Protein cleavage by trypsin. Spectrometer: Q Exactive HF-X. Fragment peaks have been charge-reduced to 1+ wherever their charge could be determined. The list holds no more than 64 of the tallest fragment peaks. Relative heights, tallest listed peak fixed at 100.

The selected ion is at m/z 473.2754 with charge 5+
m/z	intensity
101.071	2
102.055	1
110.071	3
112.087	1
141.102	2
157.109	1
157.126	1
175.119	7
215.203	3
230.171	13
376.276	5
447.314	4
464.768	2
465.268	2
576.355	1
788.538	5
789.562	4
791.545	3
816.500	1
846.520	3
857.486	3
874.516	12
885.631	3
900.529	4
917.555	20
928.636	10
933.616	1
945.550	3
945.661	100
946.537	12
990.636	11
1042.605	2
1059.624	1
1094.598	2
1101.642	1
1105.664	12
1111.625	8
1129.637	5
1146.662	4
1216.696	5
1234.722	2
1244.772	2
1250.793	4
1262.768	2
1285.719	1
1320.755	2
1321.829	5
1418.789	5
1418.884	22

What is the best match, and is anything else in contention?
1) RRPRPPNAPSQDGK[+229.1629]EAK[+229.1629] (confidence 99%)

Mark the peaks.
mz,ion
917.555,a8
230.171,whole tag
1105.664,y6
874.516,b7
990.636,y5
1111.625,b10-H2O
376.276,y1
1216.696,y7-NH3
1129.637,b10
447.314,y2
857.486,b7-NH3
945.550,b8
846.520,a7
101.071,immonium Q
465.268,b8-NH3²⁺ M+1
1042.605,b9
464.768,b8-NH3²⁺
1320.755,y8
576.355,y3
112.087,immonium R-NH3
1101.642,a10
102.055,immonium E
933.616,y4
157.109,b2²⁺